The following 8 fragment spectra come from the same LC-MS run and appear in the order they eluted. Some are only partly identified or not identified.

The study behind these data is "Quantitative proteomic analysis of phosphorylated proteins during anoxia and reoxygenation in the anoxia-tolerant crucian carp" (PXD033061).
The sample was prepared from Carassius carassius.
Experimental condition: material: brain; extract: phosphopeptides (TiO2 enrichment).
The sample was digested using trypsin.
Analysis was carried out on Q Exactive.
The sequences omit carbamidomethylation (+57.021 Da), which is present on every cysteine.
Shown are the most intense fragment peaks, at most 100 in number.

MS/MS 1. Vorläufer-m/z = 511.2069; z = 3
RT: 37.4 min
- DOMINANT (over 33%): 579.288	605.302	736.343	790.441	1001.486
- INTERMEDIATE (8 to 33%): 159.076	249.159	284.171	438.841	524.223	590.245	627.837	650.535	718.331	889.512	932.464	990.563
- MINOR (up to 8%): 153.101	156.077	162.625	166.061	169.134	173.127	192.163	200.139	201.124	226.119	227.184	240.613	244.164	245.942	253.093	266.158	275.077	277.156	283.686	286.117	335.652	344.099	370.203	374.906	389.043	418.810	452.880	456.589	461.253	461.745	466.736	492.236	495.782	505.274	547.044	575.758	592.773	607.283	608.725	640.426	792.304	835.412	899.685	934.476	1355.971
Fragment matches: nothing assigned
Potential peptides: no peptide assigned

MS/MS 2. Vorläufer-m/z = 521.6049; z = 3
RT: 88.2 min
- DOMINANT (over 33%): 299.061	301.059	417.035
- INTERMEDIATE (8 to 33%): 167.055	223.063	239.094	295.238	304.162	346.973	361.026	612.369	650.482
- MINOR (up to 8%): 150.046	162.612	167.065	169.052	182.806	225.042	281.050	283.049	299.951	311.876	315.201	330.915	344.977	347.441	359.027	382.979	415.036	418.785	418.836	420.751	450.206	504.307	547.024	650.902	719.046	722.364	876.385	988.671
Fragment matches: nothing assigned
Potential peptides: not identified

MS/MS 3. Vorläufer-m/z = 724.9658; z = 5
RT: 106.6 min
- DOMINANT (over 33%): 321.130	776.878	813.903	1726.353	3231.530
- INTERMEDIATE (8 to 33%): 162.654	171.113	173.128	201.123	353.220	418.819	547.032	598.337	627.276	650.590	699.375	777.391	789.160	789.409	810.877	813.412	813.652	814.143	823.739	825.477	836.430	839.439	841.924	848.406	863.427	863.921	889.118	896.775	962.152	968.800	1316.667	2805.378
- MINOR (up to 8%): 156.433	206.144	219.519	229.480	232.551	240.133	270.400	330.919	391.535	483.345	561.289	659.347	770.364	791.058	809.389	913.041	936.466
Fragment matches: {"598.34": "y5", "699.38": "y6 +T", "836.43": "y7 +H", "1316.67": "y11", "848.41": "y14++ +VIS(ph)", "171.11": "b2 +AV", "2805.38": "y26-H3PO4", "1726.35": "y32-H3PO4++", "240.13": "b3-H2O", "353.22": "b4-H2O", "3231.53": "b30-NH3"}
Potential peptides: {"AVSLFSLSESHAGGSELRPVIS(ph)PVHFHTPQTPR": "very weak", "AVS(ph)LFSLSESHAGGSELRPVISPVHFHTPQTPR": "very weak", "AVSLFSLS(ph)ESHAGGSELRPVISPVHFHTPQTPR": "very weak", "AVSLFSLSES(ph)HAGGSELRPVISPVHFHTPQTPR": "very weak"}
Localization is not certain.

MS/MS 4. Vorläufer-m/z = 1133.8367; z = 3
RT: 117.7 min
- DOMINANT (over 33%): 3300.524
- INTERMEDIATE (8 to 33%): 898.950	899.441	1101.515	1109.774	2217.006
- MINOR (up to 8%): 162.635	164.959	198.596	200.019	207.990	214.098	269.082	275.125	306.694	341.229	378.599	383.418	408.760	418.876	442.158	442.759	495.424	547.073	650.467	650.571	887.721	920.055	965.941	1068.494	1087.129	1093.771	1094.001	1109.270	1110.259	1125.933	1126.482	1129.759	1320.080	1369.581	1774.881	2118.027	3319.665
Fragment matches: nothing assigned
Potential peptides: unidentified

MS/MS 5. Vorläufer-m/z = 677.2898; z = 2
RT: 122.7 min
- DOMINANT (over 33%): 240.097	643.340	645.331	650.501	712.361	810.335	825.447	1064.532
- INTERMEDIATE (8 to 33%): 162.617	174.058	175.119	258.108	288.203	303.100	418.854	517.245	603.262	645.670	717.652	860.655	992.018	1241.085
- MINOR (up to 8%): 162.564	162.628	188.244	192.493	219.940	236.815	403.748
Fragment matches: {"175.12": "y1 +R", "288.20": "y2 +I", "643.34": "y5 +PEE", "810.34": "y6 +S(ph)", "174.06": "b1 +(ac)-M", "303.10": "b2 +E", "712.36": "y6-H3PO4", "825.45": "y7-H3PO4", "240.10": "internal EQ-H2O", "258.11": "internal EQ"}
Potential peptides: {"(ac)-MEQLS(ph)PEEIR": "strong"}

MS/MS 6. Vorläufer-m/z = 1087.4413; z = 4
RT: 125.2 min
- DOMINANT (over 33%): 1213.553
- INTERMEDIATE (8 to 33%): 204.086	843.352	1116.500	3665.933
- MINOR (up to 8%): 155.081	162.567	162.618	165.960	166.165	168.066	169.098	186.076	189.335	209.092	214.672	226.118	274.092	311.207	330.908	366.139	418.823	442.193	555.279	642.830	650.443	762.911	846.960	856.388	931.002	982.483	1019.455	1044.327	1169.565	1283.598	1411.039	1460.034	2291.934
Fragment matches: nothing assigned
Potential peptides: unidentified

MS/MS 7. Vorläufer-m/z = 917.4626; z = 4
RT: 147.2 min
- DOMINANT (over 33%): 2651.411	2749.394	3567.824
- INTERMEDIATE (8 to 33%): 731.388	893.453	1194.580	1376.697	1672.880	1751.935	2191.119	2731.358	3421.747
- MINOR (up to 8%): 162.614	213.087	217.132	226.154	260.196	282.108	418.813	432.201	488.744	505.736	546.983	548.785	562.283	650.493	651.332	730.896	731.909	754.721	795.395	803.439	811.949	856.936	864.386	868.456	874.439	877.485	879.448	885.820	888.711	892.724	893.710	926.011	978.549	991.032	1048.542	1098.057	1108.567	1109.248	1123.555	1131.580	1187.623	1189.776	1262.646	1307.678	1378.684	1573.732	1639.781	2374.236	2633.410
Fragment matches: nothing assigned
Potential peptides: unknown

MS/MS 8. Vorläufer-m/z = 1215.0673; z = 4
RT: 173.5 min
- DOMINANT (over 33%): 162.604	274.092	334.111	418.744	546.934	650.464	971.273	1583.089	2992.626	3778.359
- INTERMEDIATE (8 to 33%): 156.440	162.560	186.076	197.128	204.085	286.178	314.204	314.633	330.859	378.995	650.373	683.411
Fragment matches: nothing assigned
Potential peptides: none found